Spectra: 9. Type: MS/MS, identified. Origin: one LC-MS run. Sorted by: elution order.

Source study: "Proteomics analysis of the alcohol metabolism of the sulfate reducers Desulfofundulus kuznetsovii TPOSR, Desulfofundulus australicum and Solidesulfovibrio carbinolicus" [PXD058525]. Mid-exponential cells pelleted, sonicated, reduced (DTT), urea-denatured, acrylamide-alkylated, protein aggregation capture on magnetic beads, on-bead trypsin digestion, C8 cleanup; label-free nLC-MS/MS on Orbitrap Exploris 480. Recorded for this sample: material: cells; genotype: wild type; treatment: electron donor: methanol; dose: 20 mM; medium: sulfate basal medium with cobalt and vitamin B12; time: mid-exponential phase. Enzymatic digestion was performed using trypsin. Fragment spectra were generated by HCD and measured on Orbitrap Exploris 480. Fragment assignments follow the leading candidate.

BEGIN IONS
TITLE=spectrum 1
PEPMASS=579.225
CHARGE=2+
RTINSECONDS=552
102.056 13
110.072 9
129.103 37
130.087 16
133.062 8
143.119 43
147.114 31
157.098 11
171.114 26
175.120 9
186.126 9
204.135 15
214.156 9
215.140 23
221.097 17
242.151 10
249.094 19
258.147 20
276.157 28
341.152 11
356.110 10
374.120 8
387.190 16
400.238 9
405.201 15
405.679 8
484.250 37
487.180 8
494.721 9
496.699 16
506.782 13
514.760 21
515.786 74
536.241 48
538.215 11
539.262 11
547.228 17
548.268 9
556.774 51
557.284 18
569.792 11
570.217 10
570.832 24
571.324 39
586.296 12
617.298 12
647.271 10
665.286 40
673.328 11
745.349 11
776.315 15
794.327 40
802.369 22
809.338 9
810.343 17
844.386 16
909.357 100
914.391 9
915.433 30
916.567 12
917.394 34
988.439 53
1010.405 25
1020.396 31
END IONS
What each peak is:
| m/z | ion |
|---|---|
| 147.114 | y1 +K |
| 276.157 | y2 +E |
| 405.201 | y3 +E |
| 536.241 | y4 +M |
| 665.286 | y5 +E |
| 794.327 | y6 +E |
| 909.357 | y7 +D |
| 1010.405 | y8 +T |
| 249.094 | b2 +M(ox)T |
| 129.103 | y1-H2O |
| 130.087 | y1-NH3 |
| 258.147 | y2-H2O |
| 387.190 | y3-H2O |
| 647.271 | y5-H2O |
| 776.315 | y6-H2O |
| 496.699 | y8-H2O++ |
| 221.097 | a2 |
| 547.228 | p-CH4SO++ |
| 570.217 | p-H2O++ |
| 356.110 | internal DEE-H2O |
| 374.120 | internal DEE |
| 102.056 | Imm-E |
Top hit: M(ox)TDEEMEEK (very high)
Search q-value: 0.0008
Protein: Glutamine synthetase (C3Y92_17390, A0A4P6HRP6)

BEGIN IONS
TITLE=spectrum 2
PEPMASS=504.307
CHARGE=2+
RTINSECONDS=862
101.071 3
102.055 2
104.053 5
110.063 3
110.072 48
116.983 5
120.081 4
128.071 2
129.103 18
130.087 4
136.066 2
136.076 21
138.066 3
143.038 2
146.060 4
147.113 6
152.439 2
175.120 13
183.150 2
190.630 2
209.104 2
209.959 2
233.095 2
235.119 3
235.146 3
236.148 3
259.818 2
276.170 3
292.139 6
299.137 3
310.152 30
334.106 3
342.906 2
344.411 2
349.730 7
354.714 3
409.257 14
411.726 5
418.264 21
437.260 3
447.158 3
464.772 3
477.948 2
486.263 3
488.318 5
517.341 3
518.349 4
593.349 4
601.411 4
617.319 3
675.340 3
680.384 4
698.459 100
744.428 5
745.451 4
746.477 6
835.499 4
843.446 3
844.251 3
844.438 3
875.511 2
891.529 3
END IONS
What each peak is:
| m/z | ion |
|---|---|
| 175.120 | y1 +R |
| 276.170 | y2 +T |
| 488.318 | y4 +LV |
| 601.411 | y5 +L |
| 698.459 | y6 +P |
| 349.730 | y6++ |
| 835.499 | y7 +H |
| 418.264 | y7++ |
| 310.152 | b3 +TAH |
| 236.148 | y4-NH3++ |
| 409.257 | y7-H2O++ |
| 292.139 | b3-H2O |
| 209.104 | internal AH |
| 235.119 | internal HP |
| 110.072 | Imm-H |
Top hit: TAHPLLVTR (very high)
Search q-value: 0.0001
Protein: Sensory/regulatory protein RpfC (C3Y92_00205, A0A4P6HFP0)

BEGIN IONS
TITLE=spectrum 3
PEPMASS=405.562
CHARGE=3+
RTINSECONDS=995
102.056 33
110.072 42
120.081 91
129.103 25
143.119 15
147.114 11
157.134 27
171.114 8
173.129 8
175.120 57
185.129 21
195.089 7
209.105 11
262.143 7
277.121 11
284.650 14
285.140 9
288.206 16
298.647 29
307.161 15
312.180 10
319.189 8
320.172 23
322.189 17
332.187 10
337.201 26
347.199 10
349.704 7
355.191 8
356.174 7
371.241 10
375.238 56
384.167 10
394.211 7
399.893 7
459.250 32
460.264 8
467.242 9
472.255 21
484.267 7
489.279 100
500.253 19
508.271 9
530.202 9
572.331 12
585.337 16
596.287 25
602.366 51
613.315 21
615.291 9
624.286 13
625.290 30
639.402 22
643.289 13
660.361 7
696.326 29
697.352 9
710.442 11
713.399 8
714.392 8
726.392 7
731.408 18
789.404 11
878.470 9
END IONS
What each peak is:
| m/z | ion |
|---|---|
| 175.120 | y1 +R |
| 288.206 | y2 +I |
| 375.238 | y3 +S |
| 489.279 | y4 +N |
| 602.366 | y5 +L |
| 731.408 | y6 +E |
| 878.470 | y7 +F |
| 508.271 | y8++ +H |
| 337.201 | b3 +KAH |
| 484.267 | b4 +F |
| 613.315 | b5 +E |
| 307.161 | b5++ |
| 726.392 | b6 +L |
| 472.255 | y4-NH3 |
| 585.337 | y5-NH3 |
| 713.399 | y6-H2O |
| 714.392 | y6-NH3 |
| 319.189 | b3-H2O |
| 320.172 | b3-NH3 |
| 467.242 | b4-NH3 |
| 596.287 | b5-NH3 |
| 298.647 | b5-NH3++ |
| 355.191 | b6-NH3++ |
| 209.105 | internal AH |
| 277.121 | internal FE |
| 356.174 | internal AHF |
| 102.056 | Imm-E |
| 110.072 | Imm-H |
| 120.081 | Imm-F |
Top hit: KAHFELNSIR (very high)
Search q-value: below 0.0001
Protein: B12-binding domain-containing radical SAM protein (C3Y92_18875, A0A4P6I565)

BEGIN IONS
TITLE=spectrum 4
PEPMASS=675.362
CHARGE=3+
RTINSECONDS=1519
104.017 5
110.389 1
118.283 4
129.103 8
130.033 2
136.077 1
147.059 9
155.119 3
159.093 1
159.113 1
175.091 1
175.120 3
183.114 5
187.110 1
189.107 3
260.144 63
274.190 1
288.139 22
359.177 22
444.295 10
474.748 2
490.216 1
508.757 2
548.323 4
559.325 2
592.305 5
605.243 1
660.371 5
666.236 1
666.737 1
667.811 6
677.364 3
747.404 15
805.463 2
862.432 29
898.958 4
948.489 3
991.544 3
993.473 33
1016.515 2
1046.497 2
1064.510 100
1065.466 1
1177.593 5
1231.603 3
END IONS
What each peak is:
| m/z | ion |
|---|---|
| 175.120 | y1 +R |
| 548.323 | y4 +PYL |
| 677.364 | y5 +E |
| 805.463 | y6 +K |
| 991.544 | y7 +W |
| 660.371 | y10++ +QTV |
| 898.958 | y15++ |
| 948.489 | y16++ +V |
| 1016.515 | b10-NH3 |
| 508.757 | b10-NH3++ |
| 136.077 | Imm-Y |
| 159.093 | Imm-W |
Top hit: KVGAYGEQTVWKEPYLR (high)
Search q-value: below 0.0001
Protein: Class I SAM-dependent methyltransferase (C3Y92_20080, A0A4P6HRT5)

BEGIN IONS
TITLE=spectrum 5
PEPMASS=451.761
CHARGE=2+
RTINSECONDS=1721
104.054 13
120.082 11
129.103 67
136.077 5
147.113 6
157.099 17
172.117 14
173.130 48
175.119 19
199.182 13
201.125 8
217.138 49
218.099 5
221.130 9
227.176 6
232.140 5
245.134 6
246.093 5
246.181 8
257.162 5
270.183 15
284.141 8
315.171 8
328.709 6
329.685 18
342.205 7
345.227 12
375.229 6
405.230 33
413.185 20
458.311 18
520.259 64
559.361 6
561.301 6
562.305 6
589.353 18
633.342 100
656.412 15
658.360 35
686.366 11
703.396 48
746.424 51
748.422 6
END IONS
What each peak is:
| m/z | ion |
|---|---|
| 175.119 | y1 +R |
| 405.230 | y3 +MV |
| 520.259 | y4 +D |
| 633.342 | y5 +L |
| 746.424 | y6 +I |
| 157.099 | b2 +GV |
| 270.183 | b3 +I |
| 257.162 | y2-NH3 |
| 129.103 | a2 |
| 199.182 | internal IL-CO |
| 227.176 | internal IL |
| 342.205 | internal ILD |
| 104.054 | Imm-M |
Top hit: GVILDMVR (very high)
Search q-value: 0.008
Protein: Uncharacterized protein (C3Y92_17580, A0A4P6HPC5)

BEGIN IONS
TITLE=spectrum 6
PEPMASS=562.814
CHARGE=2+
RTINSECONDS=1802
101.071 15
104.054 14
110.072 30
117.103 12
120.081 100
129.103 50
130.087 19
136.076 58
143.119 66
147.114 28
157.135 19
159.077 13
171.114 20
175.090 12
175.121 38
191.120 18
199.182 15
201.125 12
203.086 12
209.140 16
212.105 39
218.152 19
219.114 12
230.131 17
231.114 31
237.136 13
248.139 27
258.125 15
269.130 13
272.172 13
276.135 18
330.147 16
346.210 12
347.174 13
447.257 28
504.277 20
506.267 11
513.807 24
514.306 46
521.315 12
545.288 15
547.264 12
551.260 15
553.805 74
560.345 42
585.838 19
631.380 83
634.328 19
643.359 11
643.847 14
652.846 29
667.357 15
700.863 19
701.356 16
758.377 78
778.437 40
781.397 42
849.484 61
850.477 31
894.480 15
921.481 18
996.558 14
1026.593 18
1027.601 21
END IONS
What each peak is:
| m/z | ion |
|---|---|
| 147.114 | y1 +K |
| 218.152 | y2 +A |
| 346.210 | y3 +Q |
| 447.257 | y4 +T |
| 560.345 | y5 +L |
| 631.380 | y6 +A |
| 849.484 | y8 +AF |
| 996.558 | y9 +F |
| 276.135 | b2 +QF |
| 347.174 | b3 +A |
| 129.103 | y1-H2O |
| 130.087 | y1-NH3 |
| 201.125 | y2-NH3 |
| 258.125 | b2-H2O |
| 330.147 | b3-NH3 |
| 547.264 | b5-H2O |
| 101.071 | a1 |
| 248.139 | a2 |
| 553.805 | p-H2O++ |
| 120.081 | Imm-F |
Top hit: QFAFALTQAK (very high)
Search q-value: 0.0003
Protein: Chromosome partitioning protein ParA (C3Y92_02320, A0A4P6HM31)
Further peaks fit a co-eluting peptide: GTALFQEMVK/2 at m/z 562.30, with b2 159.077, y4 506.267, y5 634.328, y6 781.397, y7 894.480

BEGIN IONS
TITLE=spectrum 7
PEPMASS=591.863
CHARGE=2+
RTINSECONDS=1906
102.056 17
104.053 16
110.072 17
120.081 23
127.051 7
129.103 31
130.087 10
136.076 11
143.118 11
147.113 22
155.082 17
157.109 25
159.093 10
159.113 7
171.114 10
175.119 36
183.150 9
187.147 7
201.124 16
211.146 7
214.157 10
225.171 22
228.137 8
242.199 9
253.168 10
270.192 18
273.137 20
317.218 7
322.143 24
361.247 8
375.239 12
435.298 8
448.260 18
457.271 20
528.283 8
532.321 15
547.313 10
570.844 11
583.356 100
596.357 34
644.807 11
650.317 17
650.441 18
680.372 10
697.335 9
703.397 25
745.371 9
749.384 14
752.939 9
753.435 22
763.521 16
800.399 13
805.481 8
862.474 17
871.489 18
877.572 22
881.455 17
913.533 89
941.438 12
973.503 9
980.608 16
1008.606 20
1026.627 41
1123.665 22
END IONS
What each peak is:
| m/z | ion |
|---|---|
| 175.119 | y1 +R |
| 703.397 | y6 |
| 913.533 | y8 +PL |
| 457.271 | y8++ |
| 1026.627 | y9 +L |
| 270.192 | b2 +RL |
| 650.441 | b6 |
| 763.521 | b7 +L |
| 877.572 | b8 +N |
| 1008.606 | b9 +M |
| 157.109 | y1-H2O |
| 253.168 | b2-NH3 |
| 242.199 | a2 |
| 980.608 | a9 |
| 583.356 | p-NH3++ |
| 104.053 | Imm-M |
Top hit: RLPLGLLNMR (very high)
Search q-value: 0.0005
Protein: Glycerol-3-phosphate dehydrogenase (C3Y92_12695, A0A4P6HLH1)

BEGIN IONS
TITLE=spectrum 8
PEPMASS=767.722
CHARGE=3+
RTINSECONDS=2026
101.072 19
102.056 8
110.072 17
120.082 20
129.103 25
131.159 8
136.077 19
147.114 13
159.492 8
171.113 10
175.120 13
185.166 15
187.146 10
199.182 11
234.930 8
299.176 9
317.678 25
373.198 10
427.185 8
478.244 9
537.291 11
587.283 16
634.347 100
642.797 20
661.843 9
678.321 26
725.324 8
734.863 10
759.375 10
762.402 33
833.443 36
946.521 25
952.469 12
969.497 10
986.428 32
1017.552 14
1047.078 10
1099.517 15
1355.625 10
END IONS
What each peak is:
| m/z | ion |
|---|---|
| 175.120 | y1 +R |
| 537.291 | y4 +PHQ |
| 634.347 | y5 +P |
| 317.678 | y5++ |
| 762.402 | y6 +Q |
| 833.443 | y7 +A |
| 946.521 | y8 +L |
| 1017.552 | y9 +A |
| 986.428 | b9 |
| 1099.517 | b10 +L |
| 642.797 | b12++ +GQ |
| 1355.625 | b13 +A |
| 678.321 | b13++ |
| 734.863 | b14++ +L |
| 373.198 | y6-NH3++ |
| 171.113 | internal LG |
| 299.176 | internal LGQ |
| 101.072 | Imm-Q |
| 102.056 | Imm-E |
| 110.072 | Imm-H |
| 120.082 | Imm-F |
Top hit: SFGDHLEAELGQALAQPPHQR (high)
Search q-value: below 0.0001
Protein: Uncharacterized protein (C3Y92_20435, A0A4V0YRF7)

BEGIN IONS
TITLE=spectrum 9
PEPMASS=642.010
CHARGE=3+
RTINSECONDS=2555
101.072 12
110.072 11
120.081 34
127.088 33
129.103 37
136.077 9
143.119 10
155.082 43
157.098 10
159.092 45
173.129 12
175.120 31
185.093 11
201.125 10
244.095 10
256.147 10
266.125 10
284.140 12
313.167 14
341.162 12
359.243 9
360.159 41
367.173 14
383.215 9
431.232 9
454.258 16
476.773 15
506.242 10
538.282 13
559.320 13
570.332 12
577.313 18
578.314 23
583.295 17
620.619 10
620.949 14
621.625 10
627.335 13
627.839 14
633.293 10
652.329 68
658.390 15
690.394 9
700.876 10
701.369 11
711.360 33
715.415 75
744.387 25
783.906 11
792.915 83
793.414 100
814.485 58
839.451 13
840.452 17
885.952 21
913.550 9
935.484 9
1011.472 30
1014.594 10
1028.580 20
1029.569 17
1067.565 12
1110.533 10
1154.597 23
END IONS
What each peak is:
| m/z | ion |
|---|---|
| 175.120 | y1 +R |
| 359.243 | y3 +AI |
| 559.320 | y5 +AE |
| 658.390 | y6 +V |
| 715.415 | y7 +G |
| 814.485 | y8 +V |
| 913.550 | y9 +V |
| 1028.580 | y10 +D |
| 538.282 | b5 |
| 652.329 | b6 +N |
| 1011.472 | b9 +PFD |
| 506.242 | b9++ |
| 1110.533 | b10 +V |
| 627.839 | y12-H2O++ |
| 360.159 | internal PFD |
| 110.072 | Imm-H |
| 120.081 | Imm-F |
Top hit: HAVMVNPFDVVGVAEAIR (very high)
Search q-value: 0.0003
Protein: Trehalose-6-phosphate synthase (C3Y92_02535, A0A4P6HGH9)
Further peaks fit a co-eluting peptide: HQTPLLDQLETGPWPSFVSDIKQEAAHR/5 at m/z 640.93, with b2 266.125, b3 367.173, y3 383.215, y4 454.258, b5 577.313, y5 583.295, b6 690.394, y6 711.360, y7 839.451, y9 1067.565, y10 1154.597